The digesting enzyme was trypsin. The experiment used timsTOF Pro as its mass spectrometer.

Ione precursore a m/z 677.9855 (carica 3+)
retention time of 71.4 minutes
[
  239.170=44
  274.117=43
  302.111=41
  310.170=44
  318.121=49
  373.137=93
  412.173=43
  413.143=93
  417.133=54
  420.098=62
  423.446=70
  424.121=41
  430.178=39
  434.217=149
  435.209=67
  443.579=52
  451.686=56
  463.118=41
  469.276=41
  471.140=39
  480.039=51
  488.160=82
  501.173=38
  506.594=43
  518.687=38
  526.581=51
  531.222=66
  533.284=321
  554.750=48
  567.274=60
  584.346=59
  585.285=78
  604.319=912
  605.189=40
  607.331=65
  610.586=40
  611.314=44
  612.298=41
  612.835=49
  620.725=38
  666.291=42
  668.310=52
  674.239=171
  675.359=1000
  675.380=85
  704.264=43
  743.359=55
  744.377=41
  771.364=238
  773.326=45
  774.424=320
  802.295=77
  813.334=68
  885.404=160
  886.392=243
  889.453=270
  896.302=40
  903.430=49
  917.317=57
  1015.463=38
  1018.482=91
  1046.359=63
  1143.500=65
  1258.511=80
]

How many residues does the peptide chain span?
The peptide has 18 residues.

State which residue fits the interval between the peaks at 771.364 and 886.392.
Gap 115.028: aspartate (D), residue mass 115.027.

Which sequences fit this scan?
IVGAEDWDQEDVAAVVC(cam)R
Match probability: 0.99
Competing matches: nothing close

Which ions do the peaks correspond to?
274.117 → internal DW-CO
302.111 → internal DW
318.121 → y2-NH3
434.217 → y3
488.160 → internal DQED
533.284 → y4
567.274 → b6-H2O
585.285 → b6
604.319 → y5
675.359 → y6
771.364 → b7
773.326 → y13-NH3++
774.424 → y7
886.392 → b8
889.453 → y8
1143.500 → b10
1258.511 → b11

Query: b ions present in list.
b6, b7, b8, b10 and b11.

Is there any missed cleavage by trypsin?
Count: 0.